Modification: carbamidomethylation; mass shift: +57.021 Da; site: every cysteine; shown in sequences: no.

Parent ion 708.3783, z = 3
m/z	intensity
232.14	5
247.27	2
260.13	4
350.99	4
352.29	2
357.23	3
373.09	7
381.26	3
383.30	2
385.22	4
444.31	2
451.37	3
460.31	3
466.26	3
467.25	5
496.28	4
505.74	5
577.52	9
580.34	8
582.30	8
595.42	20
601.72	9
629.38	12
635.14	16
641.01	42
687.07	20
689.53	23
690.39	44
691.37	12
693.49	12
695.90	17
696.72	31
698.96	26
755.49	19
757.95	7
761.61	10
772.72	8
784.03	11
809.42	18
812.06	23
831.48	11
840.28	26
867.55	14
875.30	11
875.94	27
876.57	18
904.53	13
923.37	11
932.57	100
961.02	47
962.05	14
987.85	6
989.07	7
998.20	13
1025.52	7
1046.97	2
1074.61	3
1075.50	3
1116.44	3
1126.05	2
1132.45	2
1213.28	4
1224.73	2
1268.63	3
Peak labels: none made
Top candidate: none found
Precursor neutral mass: 2122.113 Da

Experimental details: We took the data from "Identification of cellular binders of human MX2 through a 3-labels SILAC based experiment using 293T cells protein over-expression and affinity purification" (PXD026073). Derived from Homo sapiens. Conditions of this sample: strain: 293T; material: cell lysate; extract: streptavidin affinity purification. Digested with trypsin. The experiment used LTQ Orbitrap Velos as its mass spectrometer. Fragment tolerance: 0.5 m/z.